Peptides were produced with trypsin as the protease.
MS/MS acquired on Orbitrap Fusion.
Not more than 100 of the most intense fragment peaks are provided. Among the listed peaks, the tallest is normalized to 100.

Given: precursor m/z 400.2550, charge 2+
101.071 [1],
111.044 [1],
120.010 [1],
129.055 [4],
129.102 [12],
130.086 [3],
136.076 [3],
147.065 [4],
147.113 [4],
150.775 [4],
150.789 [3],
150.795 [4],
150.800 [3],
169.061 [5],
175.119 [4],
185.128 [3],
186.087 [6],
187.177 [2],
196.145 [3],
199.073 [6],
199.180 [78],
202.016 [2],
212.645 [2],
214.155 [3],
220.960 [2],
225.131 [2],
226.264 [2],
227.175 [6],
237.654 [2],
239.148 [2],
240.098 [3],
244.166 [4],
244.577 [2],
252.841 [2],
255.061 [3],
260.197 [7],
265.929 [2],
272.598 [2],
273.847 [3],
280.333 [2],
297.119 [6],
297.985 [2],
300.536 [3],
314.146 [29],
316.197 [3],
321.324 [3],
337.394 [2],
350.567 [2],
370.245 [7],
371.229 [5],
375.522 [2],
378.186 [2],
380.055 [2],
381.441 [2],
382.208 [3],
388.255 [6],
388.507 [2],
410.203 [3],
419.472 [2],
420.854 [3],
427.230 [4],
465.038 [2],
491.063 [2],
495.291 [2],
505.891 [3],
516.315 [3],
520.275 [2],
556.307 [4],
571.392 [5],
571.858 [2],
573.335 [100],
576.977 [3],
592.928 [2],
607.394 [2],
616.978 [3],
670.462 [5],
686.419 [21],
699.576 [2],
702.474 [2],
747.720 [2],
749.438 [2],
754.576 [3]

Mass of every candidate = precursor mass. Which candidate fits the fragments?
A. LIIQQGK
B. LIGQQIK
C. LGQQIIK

The answer is LIGQQIK, option B. b and y ions with a match: 4 for A, 7 for B and 4 for C.

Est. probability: 0.99
Peak assignments:
mz,ion
101.071,imm Q
129.102,y1-H2O
130.086,y1-NH3
147.113,y1
186.087,int. GQ
199.180,a2
227.175,b2
260.197,y2
314.146,int. GQQ
370.245,y3-H2O
371.229,y3-NH3
388.255,y3
427.230,int. IGQQ
516.315,y4
556.307,y5-NH3
573.335,y5
686.419,y6